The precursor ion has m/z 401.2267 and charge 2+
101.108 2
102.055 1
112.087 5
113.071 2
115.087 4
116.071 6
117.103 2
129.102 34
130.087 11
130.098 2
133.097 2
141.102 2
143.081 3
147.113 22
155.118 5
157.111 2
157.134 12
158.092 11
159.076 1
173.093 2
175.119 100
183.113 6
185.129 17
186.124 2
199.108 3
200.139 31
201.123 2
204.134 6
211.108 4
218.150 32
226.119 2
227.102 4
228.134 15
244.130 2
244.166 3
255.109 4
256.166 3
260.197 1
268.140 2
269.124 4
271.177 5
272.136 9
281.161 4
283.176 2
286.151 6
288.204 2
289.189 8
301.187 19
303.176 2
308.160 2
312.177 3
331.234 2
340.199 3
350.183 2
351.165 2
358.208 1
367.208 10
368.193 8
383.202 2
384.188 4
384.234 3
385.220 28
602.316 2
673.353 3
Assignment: KAAETPGK (confidence 99%)
Mods: none
Calculated monoisotopic mass: 800.4392 Da
Mass error: -0.5 ppm
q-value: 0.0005
Protein's organism: Drosophila melanogaster
Ion assignments: 147.113 y1; 204.134 y2; 301.187 y3; 602.316 y6; 673.353 y7; 200.139 b2; 271.177 b3; 129.102 y1-18; 130.087 y1-17; 186.124 y2-18; 283.176 y3-18; 183.113 b2-17; 101.108 a1; 102.055 immonium E

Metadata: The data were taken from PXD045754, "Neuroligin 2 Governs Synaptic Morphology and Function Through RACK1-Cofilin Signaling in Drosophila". The origin of the sample is Drosophila melanogaster. The study asks how Drosophila Neuroligin 2 (DNlg2) controls F-actin assembly at the neuromuscular junction. Mass spectrometry was used to find DNlg2-interacting proteins. One experiment used GFP-Trap pull-down of EGFP-tagged DNlg2 against a GFP-only control. The other used GST pull-downs of the extracellular and intracellular DNlg2 fragments incubated with adult fly head lysate. Conditions of this sample: extract: affinity pull-down. Proteins were subjected to digestion with trypsin. Which instrument and fragmentation? Q Exactive and HCD.